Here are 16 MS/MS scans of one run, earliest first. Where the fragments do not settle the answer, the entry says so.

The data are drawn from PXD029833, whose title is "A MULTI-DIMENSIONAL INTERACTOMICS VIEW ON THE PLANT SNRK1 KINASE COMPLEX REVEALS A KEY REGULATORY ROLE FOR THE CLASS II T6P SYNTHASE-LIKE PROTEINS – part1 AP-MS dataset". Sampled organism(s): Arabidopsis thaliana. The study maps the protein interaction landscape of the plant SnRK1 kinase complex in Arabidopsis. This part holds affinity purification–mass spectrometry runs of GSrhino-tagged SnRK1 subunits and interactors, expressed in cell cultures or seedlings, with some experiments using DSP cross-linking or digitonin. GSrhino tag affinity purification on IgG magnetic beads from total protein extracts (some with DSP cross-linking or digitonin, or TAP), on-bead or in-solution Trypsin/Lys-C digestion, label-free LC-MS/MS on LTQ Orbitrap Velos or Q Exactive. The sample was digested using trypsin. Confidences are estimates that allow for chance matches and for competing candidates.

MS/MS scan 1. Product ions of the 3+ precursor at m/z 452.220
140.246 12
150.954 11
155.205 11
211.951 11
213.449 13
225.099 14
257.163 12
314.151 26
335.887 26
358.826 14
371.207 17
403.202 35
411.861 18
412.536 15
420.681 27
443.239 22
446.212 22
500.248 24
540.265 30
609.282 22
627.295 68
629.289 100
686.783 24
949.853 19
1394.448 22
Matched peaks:
y3 +NNR 403.202
y4 +H 540.265
y5 +S 627.295
y5(2+) 314.151
b2 +K[Methyl]N 257.163
b3 +N 371.207
b4 +E 500.248
b5 +E 629.289
y5-H2O 609.282
prec-H2O(3+) 446.212
SH internal 225.099
Rank 1: K[Methyl]NNEEVSHNNR
Confidence in the match: 85%
Modifications: methylation on K1 | Molecular formula: C53H87N21O21 | Precursor neutral mass: 1353.638 Da

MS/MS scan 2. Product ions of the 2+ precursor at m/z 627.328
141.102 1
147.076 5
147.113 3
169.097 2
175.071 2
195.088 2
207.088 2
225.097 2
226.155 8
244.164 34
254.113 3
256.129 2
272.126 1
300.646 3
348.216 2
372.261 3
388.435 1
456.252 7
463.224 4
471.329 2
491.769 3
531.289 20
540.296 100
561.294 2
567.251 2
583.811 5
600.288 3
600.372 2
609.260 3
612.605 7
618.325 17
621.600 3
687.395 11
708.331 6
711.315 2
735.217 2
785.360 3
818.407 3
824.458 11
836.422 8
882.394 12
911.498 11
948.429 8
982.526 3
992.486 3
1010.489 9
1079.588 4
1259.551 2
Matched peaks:
y1 +K 147.113
y2 +P 244.164
y3 +K 372.261
y4 +V 471.329
y5 +E 600.372
y7 +HS 824.458
y8 +S 911.498
y8(2+) 456.252
y9 +A 982.526
y9(2+) 491.769
y10 +P 1079.588
y10(2+) 540.296
y11(2+) +S 583.811
b2 +SS 175.071
b3 +P 272.126
b6 +ASH 567.251
b9 +SEV 882.394
b10 +K 1010.489
y2-H2O 226.155
y10-H2O(2+) 531.289
b3-H2O 254.113
b10-H2O 992.486
a2 147.076
prec-H2O(2+) 618.325
PA-CO internal 141.102
PA internal 169.097
SH-H2O internal 207.088
SH internal 225.097
SPA internal 256.129
PASHSE internal 609.260
Rank 1: SSPASHSEVKPK
Confidence in the match: 99%
Modifications: none | Molecular formula: C53H88N16O19 | Protein: Putative ribosomal large subunit pseudouridine synthase SVR1, chloroplastic (SVR1, Q8L960) | Location: 131-142 | Precursor neutral mass: 1252.641 Da

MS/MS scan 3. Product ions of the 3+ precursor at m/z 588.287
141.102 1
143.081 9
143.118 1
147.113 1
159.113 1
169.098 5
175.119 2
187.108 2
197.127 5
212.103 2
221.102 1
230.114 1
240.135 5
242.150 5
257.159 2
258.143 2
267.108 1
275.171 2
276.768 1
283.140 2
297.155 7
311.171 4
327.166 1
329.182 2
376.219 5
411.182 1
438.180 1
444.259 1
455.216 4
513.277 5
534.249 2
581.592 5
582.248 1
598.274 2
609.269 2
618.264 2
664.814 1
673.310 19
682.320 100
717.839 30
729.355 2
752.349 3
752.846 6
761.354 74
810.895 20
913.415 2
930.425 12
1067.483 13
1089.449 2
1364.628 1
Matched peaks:
y1 +K 147.113
y2 +Q 275.171
y3 +T 376.219
y4 +H 513.277
y6 +SE 729.355
y8 +SN 930.425
y9 +H 1067.483
y9(2+) 534.249
y10(2+) +Q 598.274
y12(2+) +PA 682.320
y13(2+) +A 717.839
y14(2+) +S 761.354
y15(2+) +V 810.895
b2 +AA 143.081
b3 +V 242.150
b4 +S 329.182
y2-H2O 257.159
y2-NH3 258.143
y12-H2O(2+) 673.310
y14-H2O(2+) 752.349
y14-NH3(2+) 752.846
b4-H2O 311.171
AP-CO internal 141.102
VS-CO internal 159.113
AP internal 169.098
VS internal 187.108
TQ-H2O internal 212.103
TQ internal 230.114
APA internal 240.135
EH internal 267.108
PAQ internal 297.155
SAPA internal 327.166
Rank 1: AAVSAPAQHSNSEHTQK
Confidence in the match: 99%
Modifications: none | Molecular formula: C72H115N25O27 | Protein: UBP1-associated protein 2A (UBA2A, Q9LES2) | Location: 229-245 | Precursor neutral mass: 1761.839 Da

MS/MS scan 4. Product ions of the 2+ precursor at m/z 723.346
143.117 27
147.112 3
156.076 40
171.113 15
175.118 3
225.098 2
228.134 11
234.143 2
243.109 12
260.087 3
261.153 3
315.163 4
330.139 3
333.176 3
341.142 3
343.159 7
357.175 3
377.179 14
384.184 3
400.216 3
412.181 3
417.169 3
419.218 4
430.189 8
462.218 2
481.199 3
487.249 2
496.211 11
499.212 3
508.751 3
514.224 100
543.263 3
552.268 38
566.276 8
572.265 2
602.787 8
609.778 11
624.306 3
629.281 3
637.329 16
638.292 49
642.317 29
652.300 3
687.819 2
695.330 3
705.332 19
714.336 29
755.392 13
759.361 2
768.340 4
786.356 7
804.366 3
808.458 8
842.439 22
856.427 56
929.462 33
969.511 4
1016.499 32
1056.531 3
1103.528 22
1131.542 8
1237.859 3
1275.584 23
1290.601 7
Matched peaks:
y1 +H 156.076
y2 +S 243.109
y3 +S 330.139
y4 +S 417.169
y5 +P 514.224
y6 +K 642.317
y7 +L 755.392
y8 +S 842.439
y9 +S 929.462
y10 +S 1016.499
y10(2+) 508.751
y11 +S 1103.528
y11(2+) 552.268
y12(2+) +D 609.778
y13 +G 1275.584
y13(2+) 638.292
b2 +GL 171.113
b3 +G 228.134
b4 +D 343.159
b5 +S 430.189
b9 804.366
b14 1290.601
y2-H2O 225.098
y5-H2O 496.211
y6-H2O 624.306
y11-H2O(2+) 543.263
y13-H2O(2+) 629.281
b5-H2O 412.181
b6-H2O 499.212
b9-H2O 786.356
a2 143.117
a4 315.163
prec-H2O(2+) 714.336
GDS internal 260.087
KPSS internal 400.216
Rank 1: GLGDSSSSLKPSSSH
Confidence in the match: 99%
Modifications: none | Molecular formula: C58H96N18O25 | Protein: Probable alpha,alpha-trehalose-phosphate synthase [UDP-forming] 8 (TPS8, Q0WUI9) | Location: 833-847 | Precursor neutral mass: 1444.677 Da

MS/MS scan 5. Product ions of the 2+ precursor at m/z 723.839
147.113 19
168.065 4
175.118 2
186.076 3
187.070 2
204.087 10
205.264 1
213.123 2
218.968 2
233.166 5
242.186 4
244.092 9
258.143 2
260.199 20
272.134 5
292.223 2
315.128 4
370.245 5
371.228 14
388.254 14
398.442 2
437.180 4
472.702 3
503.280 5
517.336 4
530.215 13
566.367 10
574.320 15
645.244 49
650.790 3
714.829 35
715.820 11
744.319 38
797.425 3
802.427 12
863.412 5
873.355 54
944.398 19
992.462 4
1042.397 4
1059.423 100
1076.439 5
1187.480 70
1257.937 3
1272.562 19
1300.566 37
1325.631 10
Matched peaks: no ion series assigned
Rank 1: unidentified
Precursor neutral mass: 1445.663 Da

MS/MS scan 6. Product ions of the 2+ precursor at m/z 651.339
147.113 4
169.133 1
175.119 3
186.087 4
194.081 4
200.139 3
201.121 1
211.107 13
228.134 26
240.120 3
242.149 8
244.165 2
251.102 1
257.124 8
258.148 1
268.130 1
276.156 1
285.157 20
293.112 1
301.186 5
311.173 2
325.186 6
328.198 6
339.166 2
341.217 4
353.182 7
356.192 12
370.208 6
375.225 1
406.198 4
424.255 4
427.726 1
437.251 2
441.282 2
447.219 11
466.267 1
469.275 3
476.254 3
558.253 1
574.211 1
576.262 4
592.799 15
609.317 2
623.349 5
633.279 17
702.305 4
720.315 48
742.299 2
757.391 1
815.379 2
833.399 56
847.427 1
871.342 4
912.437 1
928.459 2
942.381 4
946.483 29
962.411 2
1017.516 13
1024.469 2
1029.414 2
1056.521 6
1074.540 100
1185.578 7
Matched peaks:
y1 +K 147.113
y2 +E 276.156
y4 +GN 447.219
y5 +E 576.262
y6 +G 633.279
y7 +S 720.315
y8 +L 833.399
y9 +I 946.483
y10 +A 1017.516
y11 +G 1074.540
b2 +VQ 228.134
b3 +G 285.157
b4 +A 356.192
b5 +I 469.275
y2-H2O 258.148
y5-H2O 558.253
y7-H2O 702.305
y11-H2O 1056.521
y12-NH3 1185.578
y12-H2O(2+) 592.799
b2-NH3 211.107
b3-NH3 268.130
b4-NH3 339.166
a2 200.139
a4 328.198
a5 441.282
QG internal 186.087
LS internal 201.121
GAI internal 242.149
QGA internal 257.124
QGAI internal 370.208
Rank 1: VQGAILSGEGNEK
Confidence in the match: 99%
Modifications: none | Molecular formula: C54H92N16O21 | Precursor neutral mass: 1300.663 Da

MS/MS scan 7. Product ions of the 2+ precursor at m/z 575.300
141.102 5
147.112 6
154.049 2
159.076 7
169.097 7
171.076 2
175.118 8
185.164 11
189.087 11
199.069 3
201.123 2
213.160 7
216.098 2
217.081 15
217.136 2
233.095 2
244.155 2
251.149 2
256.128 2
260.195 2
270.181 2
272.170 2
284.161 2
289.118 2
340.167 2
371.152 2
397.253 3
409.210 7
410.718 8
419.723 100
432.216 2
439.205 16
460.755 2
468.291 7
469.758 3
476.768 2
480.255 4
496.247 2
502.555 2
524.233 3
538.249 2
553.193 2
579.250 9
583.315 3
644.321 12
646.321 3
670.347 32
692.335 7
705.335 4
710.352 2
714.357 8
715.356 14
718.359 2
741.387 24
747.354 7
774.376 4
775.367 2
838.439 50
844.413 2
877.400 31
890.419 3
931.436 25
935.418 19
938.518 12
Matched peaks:
y1 +R 175.118
y3 +QE 432.216
y5 +VD 646.321
y6 +T 747.354
y8 +GM 935.418
b2 +IV 213.160
b3 +G 270.181
b8 844.413
b6-H2O 583.315
a2 185.164
Rank 1: IVGMTVDQER at M+2
Confidence in the match: 70%
Precursor neutral mass: 1148.585 Da (M+2 peak)

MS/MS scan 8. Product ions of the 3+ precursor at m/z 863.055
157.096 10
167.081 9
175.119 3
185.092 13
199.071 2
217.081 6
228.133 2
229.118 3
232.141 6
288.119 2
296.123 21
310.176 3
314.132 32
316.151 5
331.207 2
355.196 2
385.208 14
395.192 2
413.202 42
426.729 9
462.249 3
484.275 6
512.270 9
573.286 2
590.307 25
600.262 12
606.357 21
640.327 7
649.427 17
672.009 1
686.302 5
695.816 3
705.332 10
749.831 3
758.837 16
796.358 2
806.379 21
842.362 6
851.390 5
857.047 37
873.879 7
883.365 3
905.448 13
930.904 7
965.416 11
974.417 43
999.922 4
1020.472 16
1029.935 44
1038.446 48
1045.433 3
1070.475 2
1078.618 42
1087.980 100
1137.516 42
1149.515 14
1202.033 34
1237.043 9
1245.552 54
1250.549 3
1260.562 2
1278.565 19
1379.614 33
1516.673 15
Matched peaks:
y1 +R 175.119
y2 +G 232.141
y3 +V 331.207
y4 +M 462.249
y5 +Q 590.307
y6 +D 705.332
y7 +T 806.379
y8 +V 905.448
y9 +D 1020.472
y10 +E 1149.515
y11 +E 1278.565
y12 +T 1379.614
y13 +H 1516.673
y13(2+) 758.837
y15(2+) +TE 873.879
y16(2+) +N 930.904
y17(2+) +S 974.417
y18(2+) +Q 1038.446
y19(2+) +V 1087.980
y20(2+) +V 1137.516
y21(2+) +E 1202.033
y22(2+) +S 1245.552
b2 +PS 185.092
b3 +E 314.132
b4 +V 413.202
b5 +V 512.270
b6 +Q 640.327
y13-H2O(2+) 749.831
y17-H2O(2+) 965.416
y18-NH3(2+) 1029.935
y22-NH3(2+) 1237.043
b2-H2O 167.081
b3-H2O 296.123
b4-H2O 395.192
a2 157.096
a4 385.208
a5 484.275
prec-H2O(3+) 857.047
SE-H2O internal 199.071
SE internal 217.081
VQ internal 228.133
EV internal 229.118
SEV internal 316.151
Rank 1: PSEVVQSNTEHTEEDVTDQMVGR
Confidence in the match: 99%
Modifications: none | Molecular formula: C104H167N31O44S | Precursor neutral mass: 2586.143 Da

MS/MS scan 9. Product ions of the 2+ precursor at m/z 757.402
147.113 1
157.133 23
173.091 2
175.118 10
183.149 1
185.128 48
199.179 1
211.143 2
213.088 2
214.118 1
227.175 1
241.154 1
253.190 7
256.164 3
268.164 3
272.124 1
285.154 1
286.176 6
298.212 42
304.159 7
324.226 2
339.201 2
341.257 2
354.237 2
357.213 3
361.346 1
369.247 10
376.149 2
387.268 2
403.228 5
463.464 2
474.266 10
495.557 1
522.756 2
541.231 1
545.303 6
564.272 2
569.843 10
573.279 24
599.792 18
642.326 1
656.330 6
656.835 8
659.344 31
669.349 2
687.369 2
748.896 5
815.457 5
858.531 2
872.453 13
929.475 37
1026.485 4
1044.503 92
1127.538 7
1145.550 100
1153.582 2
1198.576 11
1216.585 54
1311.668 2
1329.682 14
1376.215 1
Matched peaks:
y1 +R 175.118
y2 +E 304.159
y3 +V 403.228
y4 +A 474.266
y5 +A 545.303
y6 +N 659.344
y8 +NV 872.453
y9 +G 929.475
y10 +N[Deamidated] 1044.503
y10(2+) 522.756
y11 +T 1145.550
y11(2+) 573.279
y12 +A 1216.585
y13 +L 1329.682
b2 +AL 185.128
b3 +L 298.212
b4 +A 369.247
y10-H2O 1026.485
y11-H2O 1127.538
y11-H2O(2+) 564.272
y12-H2O 1198.576
y12-H2O(2+) 599.792
y13-H2O 1311.668
y13-H2O(2+) 656.330
a2 157.133
AT internal 173.091
LL-CO internal 199.179
NV internal 214.118
LL internal 227.175
LAT-H2O internal 268.164
VNA internal 285.154
LAT internal 286.176
y13-H2O(2+) isotope 656.835
Rank 1: ALLATN[Deamidated]GNVNAAVER
Confidence in the match: 99%
Modifications: deamidation on N6 | Molecular formula: C63H108N20O23 | Precursor neutral mass: 1512.789 Da

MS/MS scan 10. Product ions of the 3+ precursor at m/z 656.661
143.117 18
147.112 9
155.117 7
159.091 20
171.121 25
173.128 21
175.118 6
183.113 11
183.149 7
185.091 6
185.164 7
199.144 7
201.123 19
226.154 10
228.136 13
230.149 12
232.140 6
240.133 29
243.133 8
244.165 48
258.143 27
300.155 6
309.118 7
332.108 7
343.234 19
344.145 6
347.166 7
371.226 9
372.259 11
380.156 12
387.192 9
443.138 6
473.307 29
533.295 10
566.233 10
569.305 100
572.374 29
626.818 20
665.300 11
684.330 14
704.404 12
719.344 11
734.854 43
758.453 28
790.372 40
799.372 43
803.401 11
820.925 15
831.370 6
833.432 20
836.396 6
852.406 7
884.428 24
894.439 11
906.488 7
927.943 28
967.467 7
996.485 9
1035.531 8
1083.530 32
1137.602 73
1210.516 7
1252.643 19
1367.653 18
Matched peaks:
y1 +K 147.112
y2 +P 244.165
y3 +K 372.259
y4 +T 473.307
y5 +V 572.374
y6 +W 758.453
y11 1137.602
y11(2+) 569.305
y12(2+) +D 626.818
y13 +D 1367.653
y13(2+) 684.330
y14(2+) +T 734.854
y15(2+) +E 799.372
y17(2+) +GL 884.428
y18(2+) +S 927.943
b2 +LS 201.123
b3 +G 258.143
b4 +L 371.226
b8 831.370
b13 1210.516
y2-H2O 226.154
y15-H2O(2+) 790.372
b2-H2O 183.113
b3-H2O 240.133
a2 173.128
a3 230.149
a4 343.234
LE internal 243.133
GLE internal 300.155
PN[Ammonia-loss]GG internal 309.118
TDD internal 332.108
PN[Ammonia-loss]GGA internal 380.156
PN[Ammonia-loss]GGAW internal 566.233
imm W 159.091
Rank 1: LSGLETDDPN[Ammonia-loss]GGAWVTKPK
Confidence in the match: 70%
Precursor neutral mass: 1966.961 Da

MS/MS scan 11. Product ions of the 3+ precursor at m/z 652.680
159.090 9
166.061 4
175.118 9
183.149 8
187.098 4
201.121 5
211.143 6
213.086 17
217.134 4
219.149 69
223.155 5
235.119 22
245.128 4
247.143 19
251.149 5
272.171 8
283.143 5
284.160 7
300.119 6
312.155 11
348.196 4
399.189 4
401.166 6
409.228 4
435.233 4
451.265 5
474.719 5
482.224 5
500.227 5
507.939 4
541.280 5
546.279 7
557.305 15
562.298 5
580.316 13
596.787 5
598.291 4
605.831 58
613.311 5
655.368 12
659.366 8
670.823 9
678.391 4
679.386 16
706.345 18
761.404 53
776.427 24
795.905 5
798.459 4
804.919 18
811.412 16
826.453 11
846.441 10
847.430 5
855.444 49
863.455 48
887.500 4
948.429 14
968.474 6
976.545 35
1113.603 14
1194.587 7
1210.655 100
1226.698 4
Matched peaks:
y1 +R 175.118
y3 +IY 451.265
y6 +PVE 776.427
y7 +S 863.455
y8 +L 976.545
y9 +H 1113.603
y9(2+) 557.305
y10 +P 1210.655
y10(2+) 605.831
y11(2+) +V 655.368
y13(2+) +PD 761.404
y14(2+) +S 804.919
y15(2+) +T 855.444
b2 +FV 247.143
y4-H2O 562.298
y7-NH3 846.441
a2 219.149
VT internal 201.121
PD internal 213.086
HL-CO internal 223.155
PH internal 235.119
HL internal 251.149
SPV internal 284.160
SPD internal 300.119
PDV internal 312.155
SPDV internal 399.189
TSPD internal 401.166
PHLS internal 435.233
Rank 1: FVTSPDVPHLSPVEIYR
Confidence in the match: 99%
Modifications: none | Molecular formula: C91H138N22O26 | Precursor neutral mass: 1955.018 Da

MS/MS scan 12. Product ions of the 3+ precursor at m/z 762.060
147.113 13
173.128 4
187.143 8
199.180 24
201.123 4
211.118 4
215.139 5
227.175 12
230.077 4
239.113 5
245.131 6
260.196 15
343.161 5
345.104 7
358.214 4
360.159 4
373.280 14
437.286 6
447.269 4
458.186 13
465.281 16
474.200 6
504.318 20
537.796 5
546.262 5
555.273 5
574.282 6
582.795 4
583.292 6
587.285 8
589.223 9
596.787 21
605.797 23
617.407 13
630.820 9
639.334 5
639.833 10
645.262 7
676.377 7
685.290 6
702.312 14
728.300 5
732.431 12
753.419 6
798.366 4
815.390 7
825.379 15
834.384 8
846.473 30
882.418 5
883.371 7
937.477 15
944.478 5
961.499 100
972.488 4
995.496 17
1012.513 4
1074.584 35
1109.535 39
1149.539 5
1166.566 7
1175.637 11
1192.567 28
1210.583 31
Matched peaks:
y1 +K 147.113
y2 +I 260.196
y3 +L 373.280
y3(2+) 187.143
y4 +M 504.318
y5 +I 617.407
y6 +D 732.431
y7 +N 846.473
y8 +D 961.499
y9 +L 1074.584
y9(2+) 537.796
y10 +T 1175.637
b2 +II 227.175
b4 +TH 465.281
b6 +PN 676.377
b9 +FN[Deamidated]G 995.496
b10 +N 1109.535
b10(2+) 555.273
b11 +T 1210.583
b11(2+) 605.797
b15(2+) 834.384
y8-NH3 944.478
b4-H2O 447.269
b10-H2O(2+) 546.262
b11-H2O 1192.567
b11-H2O(2+) 596.787
b15-H2O(2+) 825.379
b16-NH3(2+) 882.418
a2 199.180
a4 437.286
TH-CO internal 211.118
IT internal 215.139
DN internal 230.077
TH internal 239.113
IM internal 245.131
LDN internal 343.161
DND internal 345.104
IML internal 358.214
DIM internal 360.159
LDND internal 458.186
PNFN[Deamidated] internal 474.200
PNFN[Deamidated]GN internal 645.262
Rank 1: IITHPNFN[Deamidated]GNTLDNDIMLIK
Confidence in the match: 90%
Modifications: deamidation on N8 | Molecular formula: C101H162N26O32S | Protein: Trypsin (P00761) | Location: 78-97 | Precursor neutral mass: 2283.158 Da

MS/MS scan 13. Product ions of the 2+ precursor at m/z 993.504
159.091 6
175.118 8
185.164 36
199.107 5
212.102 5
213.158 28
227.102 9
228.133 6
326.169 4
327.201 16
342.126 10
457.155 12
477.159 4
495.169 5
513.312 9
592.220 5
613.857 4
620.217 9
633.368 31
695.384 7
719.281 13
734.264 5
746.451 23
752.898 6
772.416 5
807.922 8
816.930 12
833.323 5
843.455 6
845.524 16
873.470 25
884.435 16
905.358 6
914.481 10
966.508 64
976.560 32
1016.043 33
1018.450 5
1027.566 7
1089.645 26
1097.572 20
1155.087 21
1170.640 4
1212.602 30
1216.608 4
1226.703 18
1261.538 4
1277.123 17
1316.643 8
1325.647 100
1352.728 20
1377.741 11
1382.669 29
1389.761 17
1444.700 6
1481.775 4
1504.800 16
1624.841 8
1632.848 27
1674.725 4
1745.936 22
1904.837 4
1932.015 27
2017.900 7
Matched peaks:
y13 1377.741
b4 495.169
b4-H2O 477.159
Rank 1: DYDTISMDGPFITVGLLK at M+1
Confidence in the match: 60%
Precursor neutral mass: 1984.993 Da (M+1 peak)

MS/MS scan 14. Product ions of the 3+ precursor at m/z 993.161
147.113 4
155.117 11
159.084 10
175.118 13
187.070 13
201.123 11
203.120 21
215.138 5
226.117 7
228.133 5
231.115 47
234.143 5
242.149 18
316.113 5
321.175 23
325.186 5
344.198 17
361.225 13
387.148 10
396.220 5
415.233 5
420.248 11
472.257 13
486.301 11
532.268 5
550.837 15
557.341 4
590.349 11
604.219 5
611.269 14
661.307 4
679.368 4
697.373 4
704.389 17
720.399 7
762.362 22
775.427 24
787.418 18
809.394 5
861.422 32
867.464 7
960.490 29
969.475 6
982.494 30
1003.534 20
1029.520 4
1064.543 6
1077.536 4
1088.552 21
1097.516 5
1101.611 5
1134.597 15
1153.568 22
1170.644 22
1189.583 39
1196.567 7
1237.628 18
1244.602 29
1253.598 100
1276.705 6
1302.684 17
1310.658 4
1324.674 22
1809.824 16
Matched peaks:
y1 +K 147.113
y2 +S 234.143
y3 +S 321.175
y4 +V 420.248
y6 +GL 590.349
y7 +N 704.389
y8 +A 775.427
y10 +DL 1003.534
y12 +SF 1237.628
y13 +S 1324.674
b2 +GE 187.070
b3 +E 316.113
b4 +A 387.148
b11 1097.516
b12 +V 1196.567
b18-NH3 1809.824
Rank 1: GEEAPSLGLDQVLDDLSSFDLANGLVSSK at M+1
Confidence in the match: 99%
Modifications: none | Molecular formula: C128H206N32O49 | Precursor neutral mass: 2976.461 Da (M+1 peak)

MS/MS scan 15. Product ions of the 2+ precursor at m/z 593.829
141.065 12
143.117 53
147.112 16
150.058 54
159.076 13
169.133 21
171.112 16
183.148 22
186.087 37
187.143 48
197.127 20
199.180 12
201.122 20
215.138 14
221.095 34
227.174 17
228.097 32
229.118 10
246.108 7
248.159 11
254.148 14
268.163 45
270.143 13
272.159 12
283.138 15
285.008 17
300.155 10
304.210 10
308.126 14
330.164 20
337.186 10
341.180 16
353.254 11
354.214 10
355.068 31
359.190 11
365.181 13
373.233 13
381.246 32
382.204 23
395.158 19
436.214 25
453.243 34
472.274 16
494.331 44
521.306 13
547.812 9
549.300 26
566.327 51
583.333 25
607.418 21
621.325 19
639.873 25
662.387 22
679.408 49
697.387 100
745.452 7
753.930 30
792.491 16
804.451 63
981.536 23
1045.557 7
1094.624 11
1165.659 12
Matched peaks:
y1 +M 150.058
y2 +A 221.095
y3 +S 308.126
y4 +S 395.158
y6 +LL 621.325
b2 +AN 186.087
b3 +P 283.138
b4 +V 382.204
b5 +A 453.243
b6 +L 566.327
b7 +L 679.408
b8 +L 792.491
b4-NH3 365.181
b5-NH3 436.214
b6-NH3 549.300
b7-NH3 662.387
a4 354.214
SSA-H2O internal 228.097
SSA internal 246.108
PVA internal 268.163
LSSA internal 359.190
PVAL internal 381.246
PVALL internal 494.331
PVALLL internal 607.418
Rank 1: ANPVALLLSSAM
Confidence in the match: 99%
Modifications: none | Molecular formula: C52H91N13O16S | Precursor neutral mass: 1185.643 Da

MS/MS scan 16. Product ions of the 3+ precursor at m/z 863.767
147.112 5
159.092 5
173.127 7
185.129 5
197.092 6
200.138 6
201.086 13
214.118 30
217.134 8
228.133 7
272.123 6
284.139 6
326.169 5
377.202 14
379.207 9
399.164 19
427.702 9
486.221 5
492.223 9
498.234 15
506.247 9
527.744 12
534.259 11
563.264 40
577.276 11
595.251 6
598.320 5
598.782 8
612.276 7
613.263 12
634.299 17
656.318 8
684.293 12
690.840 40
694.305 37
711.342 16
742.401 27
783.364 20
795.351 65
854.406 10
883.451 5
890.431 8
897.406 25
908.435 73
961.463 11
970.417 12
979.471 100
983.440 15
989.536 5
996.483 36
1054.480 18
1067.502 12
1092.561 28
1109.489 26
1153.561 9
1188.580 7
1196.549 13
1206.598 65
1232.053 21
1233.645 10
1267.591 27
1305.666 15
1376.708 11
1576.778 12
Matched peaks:
y1 +K 147.112
y3 +TE 377.202
y4 +E 506.247
y5 +G 563.264
y6 +M 694.305
y7 +T 795.351
y8 +L 908.435
y9 +A 979.471
y10 +L 1092.561
y11 +N 1206.598
y12 +V 1305.666
y13 +A 1376.708
y15 +AE 1576.778
b2 +VN 214.118
y8-H2O 890.431
y9-H2O 961.463
y11-H2O 1188.580
b2-NH3 197.092
LA internal 185.129
NL-CO internal 200.138
AE internal 201.086
NL internal 228.133
AEA internal 272.123
imm W 159.092
Rank 1: VNPW[Oxidation]DVDAVAEAVNLALTMGETEK at M+1
Confidence in the match: 80%
Alternative assignments: VNP[Oxidation]WDVDAVAEAVNLALTMGETEK at M+1 (confidence 10%)
The site of the modification is ambiguous.
Precursor neutral mass: 2588.279 Da (M+1 peak)